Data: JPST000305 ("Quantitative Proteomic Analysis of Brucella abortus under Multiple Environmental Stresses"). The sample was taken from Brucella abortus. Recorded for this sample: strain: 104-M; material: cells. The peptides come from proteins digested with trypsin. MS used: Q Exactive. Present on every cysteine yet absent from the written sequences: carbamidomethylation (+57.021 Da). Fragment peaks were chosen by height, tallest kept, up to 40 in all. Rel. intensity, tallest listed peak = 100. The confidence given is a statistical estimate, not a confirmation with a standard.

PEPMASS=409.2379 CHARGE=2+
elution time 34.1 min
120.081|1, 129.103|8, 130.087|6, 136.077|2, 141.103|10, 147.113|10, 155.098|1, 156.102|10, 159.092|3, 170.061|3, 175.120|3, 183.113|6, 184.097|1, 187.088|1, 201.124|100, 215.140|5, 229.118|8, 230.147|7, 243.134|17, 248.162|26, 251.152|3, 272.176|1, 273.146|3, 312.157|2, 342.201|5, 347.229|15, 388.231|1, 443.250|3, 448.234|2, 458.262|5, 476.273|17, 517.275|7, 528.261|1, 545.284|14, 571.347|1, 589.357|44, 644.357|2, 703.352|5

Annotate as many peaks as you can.
y1 +K at 147.113 | y2 +T at 248.162 | y3 +V at 347.229 | y4 +E at 476.273 | y5 +I at 589.357 | b2 +DI at 229.118 | b3 +I at 342.201 | y1-H2O at 129.103 | y1-NH3 at 130.087 | y2-H2O at 230.147 | y4-H2O at 458.262 | y5-H2O at 571.347 | a2 at 201.124 | int. IE-CO at 215.140 | int. IE at 243.134 | int. IEVT at 443.250

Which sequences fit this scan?
DIIEVTK, confident

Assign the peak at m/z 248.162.
m/z 248.162 is labelled y2, which refers to the last 2 residues (TK), charge 1+.